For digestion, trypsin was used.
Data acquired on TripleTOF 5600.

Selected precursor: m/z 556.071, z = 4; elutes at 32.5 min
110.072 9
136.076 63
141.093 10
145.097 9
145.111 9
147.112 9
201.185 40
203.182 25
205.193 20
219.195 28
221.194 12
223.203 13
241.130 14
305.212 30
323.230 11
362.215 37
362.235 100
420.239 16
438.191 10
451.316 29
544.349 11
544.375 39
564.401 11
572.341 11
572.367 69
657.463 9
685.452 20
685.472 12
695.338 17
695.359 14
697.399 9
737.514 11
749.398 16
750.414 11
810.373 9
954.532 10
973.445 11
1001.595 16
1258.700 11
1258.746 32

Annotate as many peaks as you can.
b1: 362.235
b3: 572.367
Y immonium: 136.076
a3: 544.375
y8: 1258.746
whole tag: 305.212
y1: 451.316
b4: 685.452
y6: 1001.595
y2: 564.401
a4: 657.463

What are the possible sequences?
* (itraq8)-GPLLYDTRPPQDLK(itraq8) (99%)

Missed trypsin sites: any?
Zero missed sites.

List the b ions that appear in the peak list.
b1, b3 and b4.

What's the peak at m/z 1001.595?
What appears at m/z 1001.595 is y6, namely the last 6 residues (PPQDLK), charge 1+.

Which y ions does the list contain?
y1, y2, y6 and y8.